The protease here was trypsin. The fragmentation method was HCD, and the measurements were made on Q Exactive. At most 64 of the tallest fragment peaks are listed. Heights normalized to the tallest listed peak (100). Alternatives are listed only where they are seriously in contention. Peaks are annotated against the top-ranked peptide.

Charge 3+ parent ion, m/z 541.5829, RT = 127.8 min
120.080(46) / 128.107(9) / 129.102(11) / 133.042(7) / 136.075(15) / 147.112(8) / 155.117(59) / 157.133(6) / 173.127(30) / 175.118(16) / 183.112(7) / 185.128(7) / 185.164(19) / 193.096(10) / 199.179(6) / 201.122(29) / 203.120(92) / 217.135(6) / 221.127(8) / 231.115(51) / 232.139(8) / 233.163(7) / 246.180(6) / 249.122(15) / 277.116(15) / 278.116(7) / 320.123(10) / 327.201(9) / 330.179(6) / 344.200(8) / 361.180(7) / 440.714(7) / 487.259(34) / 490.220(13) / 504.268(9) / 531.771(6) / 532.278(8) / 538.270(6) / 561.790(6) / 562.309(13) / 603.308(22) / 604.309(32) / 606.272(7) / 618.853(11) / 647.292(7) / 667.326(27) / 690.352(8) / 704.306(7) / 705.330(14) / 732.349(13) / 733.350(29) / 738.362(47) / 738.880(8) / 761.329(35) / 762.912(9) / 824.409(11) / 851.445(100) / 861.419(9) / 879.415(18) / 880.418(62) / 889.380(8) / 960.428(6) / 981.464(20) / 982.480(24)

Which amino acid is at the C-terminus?
Arginine, R.

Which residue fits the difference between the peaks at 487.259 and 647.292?
Taking the difference yields 160.033, in agreement with cysteine (C) with carbamidomethylation, residue mass 160.031.

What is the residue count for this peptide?
Residue count: 15.

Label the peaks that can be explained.
120.080: F immonium, 133.042: C(cam) immonium, 175.118: y1, 185.164: a2, 487.259: y4, 532.278: b5, 647.292: y5, 704.306: y6, 761.329: y7, 889.380: y8, 960.428: y9

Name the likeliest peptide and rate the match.
  VIDGFMAQGGC[Carbamidomethyl]PNTR	high, 99%